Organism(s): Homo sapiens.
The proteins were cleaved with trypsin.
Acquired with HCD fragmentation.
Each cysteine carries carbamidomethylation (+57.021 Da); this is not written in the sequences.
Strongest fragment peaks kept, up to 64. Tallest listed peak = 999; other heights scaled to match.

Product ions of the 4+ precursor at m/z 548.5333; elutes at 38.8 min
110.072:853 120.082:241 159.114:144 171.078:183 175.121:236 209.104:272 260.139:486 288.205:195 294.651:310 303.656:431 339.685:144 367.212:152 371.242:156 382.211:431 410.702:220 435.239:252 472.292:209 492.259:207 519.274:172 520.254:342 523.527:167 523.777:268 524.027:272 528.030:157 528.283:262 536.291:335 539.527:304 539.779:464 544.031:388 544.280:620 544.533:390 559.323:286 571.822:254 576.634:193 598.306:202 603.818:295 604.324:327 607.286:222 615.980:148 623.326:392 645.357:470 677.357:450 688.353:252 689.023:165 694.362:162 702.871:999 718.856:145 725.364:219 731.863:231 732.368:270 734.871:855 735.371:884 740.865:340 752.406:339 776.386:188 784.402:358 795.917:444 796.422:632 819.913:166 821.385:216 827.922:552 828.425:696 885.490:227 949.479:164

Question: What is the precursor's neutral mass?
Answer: 2190.104 Da, i.e. (m/z − 1.00728) × 4.

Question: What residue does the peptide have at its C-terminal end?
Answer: R, arginine.

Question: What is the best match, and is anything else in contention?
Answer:
#1 QSLAHSVDFTRPGTASTM(+15.99)LR (0.99)

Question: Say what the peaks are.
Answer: 110.072 [Imm-H], 120.082 [Imm-F], 175.121 [y1], 209.104 [AH internal], 260.139 [b5-H2O²⁺], 288.205 [y2], 303.656 [b6-H2O²⁺], 371.242 [y3-CH4SO], 382.211 [b4-H2O], 410.702 [b8-H2O²⁺], 435.239 [y3], 472.292 [y4-CH4SO], 519.274 [b5-H2O], 520.254 [b5-NH3], 536.291 [y4], 544.031 [precursor-H2O⁴⁺], 544.280 [precursor-NH3⁴⁺], 544.533 [precursor-NH3⁴⁺+i], 559.323 [y5-CH4SO], 571.822 [y11-CH4SO²⁺], 603.818 [y11²⁺], 604.324 [y11²⁺+i], 607.286 [b6-NH3], 623.326 [y5], 645.357 [y12-CH4SO²⁺], 677.357 [y12²⁺], 688.353 [y19³⁺], 694.362 [y6], 702.871 [y13-CH4SO²⁺], 734.871 [y13²⁺], 735.371 [y13²⁺+i], 740.865 [b14-NH3²⁺], 752.406 [y14-CH4SO²⁺], 776.386 [b15-NH3²⁺], 784.402 [y14²⁺], 795.917 [y15-CH4SO²⁺], 796.422 [y15-CH4SO²⁺+i], 819.913 [b16-NH3²⁺], 821.385 [b8-NH3], 827.922 [y15²⁺], 828.425 [b16²⁺], 885.490 [y9-CH4SO], 949.479 [y9]

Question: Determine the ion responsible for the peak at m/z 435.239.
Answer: For m/z 435.239, the assignment is y3: the last 3 residues (MLR), charge 1+.

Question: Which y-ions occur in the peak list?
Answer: y1, y2, y3, y4, y5, y6, y9, y11, y12, y13, y14, y15 and y19.

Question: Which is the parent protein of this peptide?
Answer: LisH domain-containing protein ARMC9 (ARMC9, Q7Z3E5), residues 280 to 299.